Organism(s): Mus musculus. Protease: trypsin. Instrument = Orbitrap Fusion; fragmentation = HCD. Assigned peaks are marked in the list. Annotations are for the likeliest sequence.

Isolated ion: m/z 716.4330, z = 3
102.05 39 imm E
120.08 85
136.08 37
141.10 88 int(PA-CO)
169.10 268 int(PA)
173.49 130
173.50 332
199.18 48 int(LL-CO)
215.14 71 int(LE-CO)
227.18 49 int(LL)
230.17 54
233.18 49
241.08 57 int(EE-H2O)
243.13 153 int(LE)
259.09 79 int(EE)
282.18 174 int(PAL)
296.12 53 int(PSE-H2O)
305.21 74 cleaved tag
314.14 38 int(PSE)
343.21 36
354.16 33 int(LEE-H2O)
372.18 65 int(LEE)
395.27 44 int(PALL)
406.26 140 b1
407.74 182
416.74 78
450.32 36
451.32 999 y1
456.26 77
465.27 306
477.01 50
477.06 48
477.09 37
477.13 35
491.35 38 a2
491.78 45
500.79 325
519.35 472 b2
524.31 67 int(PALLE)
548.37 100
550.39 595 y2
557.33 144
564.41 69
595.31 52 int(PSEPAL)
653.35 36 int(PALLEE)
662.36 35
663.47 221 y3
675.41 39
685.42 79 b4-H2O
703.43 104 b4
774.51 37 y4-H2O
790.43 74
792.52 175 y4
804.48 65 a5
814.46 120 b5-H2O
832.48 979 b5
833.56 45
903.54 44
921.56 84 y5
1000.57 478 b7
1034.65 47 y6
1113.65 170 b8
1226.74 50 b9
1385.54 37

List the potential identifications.
  [TMTpro]-TLPSEPALLEELVK[TMTpro]	firm, 99%

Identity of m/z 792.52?
Peak m/z 792.52 -> y4: the last 4 residues (ELVK), charge 1+.

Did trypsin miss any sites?
None present.